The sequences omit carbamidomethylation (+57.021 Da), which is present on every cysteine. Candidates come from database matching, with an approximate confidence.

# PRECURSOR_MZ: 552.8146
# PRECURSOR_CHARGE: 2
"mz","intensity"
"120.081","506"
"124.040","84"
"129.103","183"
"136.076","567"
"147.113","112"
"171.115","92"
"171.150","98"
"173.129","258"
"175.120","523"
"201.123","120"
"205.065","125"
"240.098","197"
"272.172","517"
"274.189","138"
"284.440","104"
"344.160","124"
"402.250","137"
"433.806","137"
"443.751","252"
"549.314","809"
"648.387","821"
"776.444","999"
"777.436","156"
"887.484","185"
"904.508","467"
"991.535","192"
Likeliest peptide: LSQQVFQVR (99%)
Mods: none | Calculated mass: 1103.6087 Da | Share of listed intensity explained: 67% | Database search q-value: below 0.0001
Fragment matches: 120.08 = F immonium, 173.13 = a2, 175.12 = y1, 201.12 = b2, 274.19 = y2, 344.16 = internal SQQ, 402.25 = y3, 549.31 = y4, 648.39 = y5, 776.44 = y6, 887.48 = y7-NH3, 904.51 = y7, 991.54 = y8

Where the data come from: The material is from Arabidopsis thaliana. Sample conditions: strain: Col-0; genotype: wild type; material: seedlings (cotyledons); treatment: lincomycin; time: 6 days after sowing; extract: soluble protein fraction. Proteolysis: trypsin. Data were collected on Q Exactive.